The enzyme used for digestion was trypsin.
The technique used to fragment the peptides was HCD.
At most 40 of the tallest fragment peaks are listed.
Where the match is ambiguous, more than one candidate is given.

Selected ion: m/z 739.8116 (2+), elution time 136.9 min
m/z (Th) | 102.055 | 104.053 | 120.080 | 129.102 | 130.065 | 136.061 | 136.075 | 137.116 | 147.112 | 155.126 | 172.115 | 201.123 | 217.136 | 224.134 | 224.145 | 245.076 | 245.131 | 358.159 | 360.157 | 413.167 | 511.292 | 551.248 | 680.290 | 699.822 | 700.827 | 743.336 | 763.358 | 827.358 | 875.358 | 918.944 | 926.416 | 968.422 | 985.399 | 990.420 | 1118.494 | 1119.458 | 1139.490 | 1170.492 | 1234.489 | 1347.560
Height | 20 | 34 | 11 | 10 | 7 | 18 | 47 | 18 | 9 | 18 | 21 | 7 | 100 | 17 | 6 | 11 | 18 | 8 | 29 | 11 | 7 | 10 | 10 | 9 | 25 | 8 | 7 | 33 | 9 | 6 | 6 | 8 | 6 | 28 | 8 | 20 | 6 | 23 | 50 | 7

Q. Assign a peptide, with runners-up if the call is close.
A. MLDEYFEEQM[+15.9949]K, very strong

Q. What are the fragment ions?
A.
102.055	imm E
104.053	imm M
120.080	imm F
129.102	y1-18
136.075	imm Y
147.112	y1
217.136	a2
245.076	internal DE
245.131	b2
358.159	internal LDE
360.157	b3
551.248	y4
680.290	y5
763.358	y6-64
827.358	y6
926.416	y7-64
990.420	y7
1119.458	y8
1170.492	y9-64
1234.489	y9
1347.560	y10